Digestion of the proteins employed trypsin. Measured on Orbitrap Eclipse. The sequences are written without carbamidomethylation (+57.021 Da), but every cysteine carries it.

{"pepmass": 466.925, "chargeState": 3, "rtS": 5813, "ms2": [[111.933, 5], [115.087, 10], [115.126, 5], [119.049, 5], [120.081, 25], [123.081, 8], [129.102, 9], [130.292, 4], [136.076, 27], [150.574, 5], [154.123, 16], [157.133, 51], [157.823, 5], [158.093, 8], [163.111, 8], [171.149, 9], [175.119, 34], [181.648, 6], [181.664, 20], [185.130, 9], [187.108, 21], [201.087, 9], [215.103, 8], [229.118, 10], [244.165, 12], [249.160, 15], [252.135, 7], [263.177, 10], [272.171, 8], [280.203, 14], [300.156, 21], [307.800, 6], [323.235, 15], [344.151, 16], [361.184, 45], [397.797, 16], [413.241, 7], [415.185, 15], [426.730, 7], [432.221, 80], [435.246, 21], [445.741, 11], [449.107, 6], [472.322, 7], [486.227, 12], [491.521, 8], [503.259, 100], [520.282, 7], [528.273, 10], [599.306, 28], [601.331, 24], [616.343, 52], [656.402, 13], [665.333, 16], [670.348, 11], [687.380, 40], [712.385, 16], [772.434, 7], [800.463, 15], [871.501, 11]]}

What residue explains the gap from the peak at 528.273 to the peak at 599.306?
Observed difference: 71.033. Matching residue: alanine (A). Residue mass: 71.037.

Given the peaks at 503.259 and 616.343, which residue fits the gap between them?
Spacing 113.084 -> leucine or isoleucine (L/I), residue mass 113.084.

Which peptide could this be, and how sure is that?
ALDVEALALAAGER
Probability correct: 99%
Other possibilities: none close

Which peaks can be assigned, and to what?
[(157.133, "a2+"), (158.093, "y1-NH3+"), (175.119, "y1+"), (185.130, "b2+"), (187.108, "int. DV-CO"), (201.087, "int. EA"), (215.103, "int. DV"), (229.118, "int. LD"), (252.135, "y5++"), (300.156, "b3+"), (361.184, "y3+"), (413.241, "int. VEAL"), (415.185, "int. DVEA"), (432.221, "y4+"), (486.227, "y5-NH3+"), (503.259, "y5+"), (528.273, "b5+"), (599.306, "b6+"), (616.343, "y6+"), (670.348, "y7-NH3+"), (687.380, "y7+"), (712.385, "b7+"), (800.463, "y8+"), (871.501, "y9+")]

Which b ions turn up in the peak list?
b2, b3, b5, b6 and b7.

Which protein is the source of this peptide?
Dihydrofolate synthase/folylpolyglutamate synthase (folC, I6Y0R5), residues 411 to 424.

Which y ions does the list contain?
y1, y3, y4, y5, y6, y7, y8 and y9.

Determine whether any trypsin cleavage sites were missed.
Missed cleavages: none.